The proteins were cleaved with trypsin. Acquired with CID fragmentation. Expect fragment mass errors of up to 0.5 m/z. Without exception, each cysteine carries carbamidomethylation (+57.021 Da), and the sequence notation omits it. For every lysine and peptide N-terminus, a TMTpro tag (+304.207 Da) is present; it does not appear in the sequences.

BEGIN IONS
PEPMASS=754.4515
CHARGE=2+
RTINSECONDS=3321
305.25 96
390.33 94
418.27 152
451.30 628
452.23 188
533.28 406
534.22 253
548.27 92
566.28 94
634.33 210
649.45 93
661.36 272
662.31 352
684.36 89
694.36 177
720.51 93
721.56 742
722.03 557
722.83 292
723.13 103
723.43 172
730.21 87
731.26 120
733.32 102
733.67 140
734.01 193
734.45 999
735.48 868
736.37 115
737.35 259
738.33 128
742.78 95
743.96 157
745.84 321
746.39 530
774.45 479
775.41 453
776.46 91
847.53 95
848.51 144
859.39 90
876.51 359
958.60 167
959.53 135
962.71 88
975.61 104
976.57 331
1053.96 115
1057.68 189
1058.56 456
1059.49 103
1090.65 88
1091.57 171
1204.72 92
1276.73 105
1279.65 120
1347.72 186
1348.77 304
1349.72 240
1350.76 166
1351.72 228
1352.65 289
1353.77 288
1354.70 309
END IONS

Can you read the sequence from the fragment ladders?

For the precursor at m/z 754.4515 in charge state 2+, the neutral mass is 1506.888 Da.

Take water plus a proton (19.018) as the start and read the y series from the C-terminus:
y1 451.30: +432.28 = K(+304.21)
y2 548.27: +96.97 = P
y3 661.36: +113.09 = L/I
y4 775.41: +114.05 = N
y6 975.61: +200.20 = maybe A + E, or L/I + S, or T + V; order not shown
y7 1090.65: +115.04 = D
Going from the last y ion to the whole peptide (MH+): 417.25 = L/I with the terminal +304.21

b series from the N-terminal end, starting value H+ (1.007):
b1 418.27: +417.26 = L/I with the terminal +304.21
b2 533.28: +115.01 = D
b3 662.31: +129.03 = E
b4 733.32: +71.01 = A
b5 847.53: +114.21 = N
b7 1057.68: +210.15 = maybe L/I + P; order not shown
The last b ion falls 432.21 short of MH+ minus water, which corresponds to K(+304.21)

With a calculated mass of 1506.890 Da, LDEANLPK is the matched peptide. The steps do not tell L from I, so the letters chosen there are not shown by the ladders.

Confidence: 99%
Annotation: 451.30 y1 | 746.39 prec-NH3++ | 775.41 y4 | 533.28 b2 | 662.31 b3 | 745.84 prec-H2O++ | 661.36 y3 | 634.33 a3 | 1057.68 b7 | 452.23 y1 isotope | 418.27 b1 | 975.61 y6 | 733.32 b4 | 847.53 b5 | 390.33 a1 | 548.27 y2 | 776.46 y4 isotope | 1090.65 y7